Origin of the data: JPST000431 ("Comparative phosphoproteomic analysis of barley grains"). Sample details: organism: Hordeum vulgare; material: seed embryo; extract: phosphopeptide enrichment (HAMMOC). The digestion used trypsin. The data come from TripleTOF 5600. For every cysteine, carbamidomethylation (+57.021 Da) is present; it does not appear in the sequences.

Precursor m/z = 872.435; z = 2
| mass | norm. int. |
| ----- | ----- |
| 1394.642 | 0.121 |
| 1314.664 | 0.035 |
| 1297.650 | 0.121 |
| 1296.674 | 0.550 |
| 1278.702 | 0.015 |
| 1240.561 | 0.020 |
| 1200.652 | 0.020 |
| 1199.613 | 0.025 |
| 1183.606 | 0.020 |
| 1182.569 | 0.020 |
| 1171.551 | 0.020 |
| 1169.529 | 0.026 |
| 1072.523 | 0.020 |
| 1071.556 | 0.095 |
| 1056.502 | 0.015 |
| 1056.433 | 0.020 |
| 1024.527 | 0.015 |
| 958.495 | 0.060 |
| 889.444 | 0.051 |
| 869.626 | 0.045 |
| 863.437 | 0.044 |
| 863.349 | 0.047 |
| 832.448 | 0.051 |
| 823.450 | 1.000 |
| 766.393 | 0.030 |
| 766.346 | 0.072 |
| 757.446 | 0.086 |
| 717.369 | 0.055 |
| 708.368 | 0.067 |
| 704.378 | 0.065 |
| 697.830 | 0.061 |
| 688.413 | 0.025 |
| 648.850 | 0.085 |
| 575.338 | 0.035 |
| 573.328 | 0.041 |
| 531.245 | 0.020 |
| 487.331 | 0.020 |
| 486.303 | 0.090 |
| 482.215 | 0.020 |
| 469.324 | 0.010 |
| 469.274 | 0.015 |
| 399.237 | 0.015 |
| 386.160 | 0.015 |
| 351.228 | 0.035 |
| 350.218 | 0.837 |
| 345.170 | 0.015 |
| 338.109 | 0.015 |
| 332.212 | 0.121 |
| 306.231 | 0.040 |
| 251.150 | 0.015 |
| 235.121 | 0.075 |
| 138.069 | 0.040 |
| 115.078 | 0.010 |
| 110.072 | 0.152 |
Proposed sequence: VLHPQLS(+79.97)GQMSPLTR, 0.99
PTMs: phosphorylation on S7
Chemical formula: C72H123N22O24PS
Calculated mass: 1742.8539 Da
Bond coverage: 9 of 14
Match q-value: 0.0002
Identified fragments:
immonium H 110.072
int. HP 235.121
int. LH 251.150
b3-H2O 332.212
int. LS(+79.97)G 338.109
b3 350.218
y4-NH3 469.274
y4 486.303
y5 573.328
b5 575.338
y12-H3PO4²⁺ 648.850
b6 688.413
y12²⁺ 697.830
y6 704.378
y13-H3PO4²⁺ 717.369
b7-H3PO4 757.446
y13²⁺ 766.346
p-H3PO4²⁺ 823.450
y7 832.448
p-H2O²⁺ 863.437
y8 889.444
y9-H3PO4 958.495
y9 1056.433
y10-H3PO4 1071.556
y10 1169.529
b10 1171.551
y11-H3PO4 1199.613
b11-H2O 1240.561
y12-H3PO4 1296.674
y12 1394.642